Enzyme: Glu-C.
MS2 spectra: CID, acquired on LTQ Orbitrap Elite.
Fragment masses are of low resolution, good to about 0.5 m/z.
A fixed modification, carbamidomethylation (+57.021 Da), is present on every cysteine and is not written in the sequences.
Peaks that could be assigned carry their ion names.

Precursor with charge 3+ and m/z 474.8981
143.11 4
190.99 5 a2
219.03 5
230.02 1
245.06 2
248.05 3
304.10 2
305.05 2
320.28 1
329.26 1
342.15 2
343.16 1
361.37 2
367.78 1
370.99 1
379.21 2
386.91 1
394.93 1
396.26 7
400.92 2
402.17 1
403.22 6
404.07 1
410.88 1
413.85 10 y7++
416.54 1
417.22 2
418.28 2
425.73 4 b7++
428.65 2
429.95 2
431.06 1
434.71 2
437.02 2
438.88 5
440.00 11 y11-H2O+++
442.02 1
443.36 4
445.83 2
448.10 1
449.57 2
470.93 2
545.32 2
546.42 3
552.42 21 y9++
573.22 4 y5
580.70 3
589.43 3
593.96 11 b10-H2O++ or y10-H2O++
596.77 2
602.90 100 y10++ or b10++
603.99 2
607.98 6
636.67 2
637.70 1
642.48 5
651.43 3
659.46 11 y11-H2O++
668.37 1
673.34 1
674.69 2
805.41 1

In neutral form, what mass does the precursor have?
The neutral mass is 1421.672 Da, from (m/z − 1.00728) × 3.

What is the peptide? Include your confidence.
1. SMTYNPRPTRAE (confidence 99%)

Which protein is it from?
Pyruvate kinase (pyk1, Q10208), residues 310 to 321.

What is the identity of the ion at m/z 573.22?
Peak m/z 573.22 -> y5: the last 5 residues (PTRAE), charge 1+.